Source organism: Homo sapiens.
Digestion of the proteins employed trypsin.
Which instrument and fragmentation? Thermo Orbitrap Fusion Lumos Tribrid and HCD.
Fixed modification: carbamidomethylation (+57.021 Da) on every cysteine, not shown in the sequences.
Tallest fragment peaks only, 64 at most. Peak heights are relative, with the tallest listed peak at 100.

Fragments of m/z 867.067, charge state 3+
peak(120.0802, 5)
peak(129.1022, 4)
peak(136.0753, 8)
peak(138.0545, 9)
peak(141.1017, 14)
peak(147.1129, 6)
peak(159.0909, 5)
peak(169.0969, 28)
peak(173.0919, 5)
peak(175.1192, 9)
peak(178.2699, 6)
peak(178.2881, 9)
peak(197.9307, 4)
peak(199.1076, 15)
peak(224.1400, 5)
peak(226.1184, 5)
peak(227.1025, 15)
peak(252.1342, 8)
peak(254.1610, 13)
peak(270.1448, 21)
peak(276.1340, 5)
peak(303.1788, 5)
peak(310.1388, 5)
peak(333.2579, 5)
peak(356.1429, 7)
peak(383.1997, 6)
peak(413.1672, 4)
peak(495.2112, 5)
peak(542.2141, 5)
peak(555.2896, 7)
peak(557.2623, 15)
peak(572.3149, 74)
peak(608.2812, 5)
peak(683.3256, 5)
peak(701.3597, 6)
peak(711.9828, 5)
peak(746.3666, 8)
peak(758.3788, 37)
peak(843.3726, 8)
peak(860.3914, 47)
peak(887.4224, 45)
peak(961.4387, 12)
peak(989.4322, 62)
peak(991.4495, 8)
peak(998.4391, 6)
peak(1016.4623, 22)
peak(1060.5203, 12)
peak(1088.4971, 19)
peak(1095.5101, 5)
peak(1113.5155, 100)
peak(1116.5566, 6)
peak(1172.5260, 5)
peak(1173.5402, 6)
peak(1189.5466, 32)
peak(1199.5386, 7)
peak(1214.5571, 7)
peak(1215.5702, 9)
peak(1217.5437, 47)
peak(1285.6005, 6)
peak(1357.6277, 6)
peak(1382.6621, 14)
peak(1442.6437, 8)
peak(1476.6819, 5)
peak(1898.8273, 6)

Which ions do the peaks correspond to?
y1 +R = 175.12, y2 +Q = 303.18, y5 +PAT = 572.31, y6 +E = 701.36, y7 +G = 758.38, y8 +E = 887.42, y9 +E = 1016.46, y10 +P = 1113.52, y10(2+) = 557.26, y11 +T = 1214.56, y12 +A = 1285.60, y13 +P = 1382.66, b2 +RP = 254.16, b3 +E = 383.20, b7 = 860.39, b8 +E = 989.43, b9 +V = 1088.50, b10 +E = 1217.54, b17 = 1898.83, y5-NH3 = 555.29, y10-H2O = 1095.51, y13-NH3(2+) = 683.33, b7-NH3 = 843.37, b10-H2O = 1199.54, a8 = 961.44, a10 = 1189.55, internal PA-CO = 141.10, internal PA = 169.10, internal AT = 173.09, internal TP = 199.11, internal PE = 227.10, internal PAT-H2O = 252.13, internal PAT = 270.14, internal QF = 276.13, internal PEE = 356.14, internal PEEG = 413.17, imm. F = 120.08, y11 M+1 = 1215.57

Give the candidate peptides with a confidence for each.
* RPEQFSDEVEPATPEEGEPATQR [99%]

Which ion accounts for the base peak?
m/z 1113.5155 is due to y10, that is, the last 10 residues (PEEGEPATQR), charge 1+.

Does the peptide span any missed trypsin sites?
No.

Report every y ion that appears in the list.
y1, y2, y5, y6, y7, y8, y9, y10, y11, y12 and y13.